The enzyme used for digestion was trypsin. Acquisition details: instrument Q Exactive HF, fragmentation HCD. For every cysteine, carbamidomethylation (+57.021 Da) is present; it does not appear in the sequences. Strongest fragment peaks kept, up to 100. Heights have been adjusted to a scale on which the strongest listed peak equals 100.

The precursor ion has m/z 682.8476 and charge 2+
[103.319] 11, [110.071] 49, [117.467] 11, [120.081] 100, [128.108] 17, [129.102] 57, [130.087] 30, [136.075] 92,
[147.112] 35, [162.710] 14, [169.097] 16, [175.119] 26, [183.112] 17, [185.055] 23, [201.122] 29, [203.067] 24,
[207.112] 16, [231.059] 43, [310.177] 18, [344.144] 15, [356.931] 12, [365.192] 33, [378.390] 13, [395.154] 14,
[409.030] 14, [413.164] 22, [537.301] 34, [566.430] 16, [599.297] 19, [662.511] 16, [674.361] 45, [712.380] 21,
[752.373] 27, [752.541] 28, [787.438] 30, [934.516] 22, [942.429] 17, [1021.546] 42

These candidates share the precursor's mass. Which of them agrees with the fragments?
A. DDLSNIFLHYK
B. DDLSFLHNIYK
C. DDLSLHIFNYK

Best fit: B
Ion types: b and y; matched: 6 for A, 10 for B and 6 for C.

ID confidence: very strong
Fragment ions: imm. F at 120.081, imm. Y at 136.075, y1-H2O+ at 129.102, imm. H at 110.071, y5+ at 674.361, b2+ at 231.059, y8+ at 1021.546, y1+ at 147.112, y4+ at 537.301, int(LHN) at 365.192, y1-NH3+ at 130.087, y6+ at 787.438, int(LS) at 201.122, a2+ at 203.067, y7+ at 934.516, b4-H2O+ at 413.164, y2+ at 310.177, b8+ at 942.429, int(LS-H2O) at 183.112, b3+ at 344.144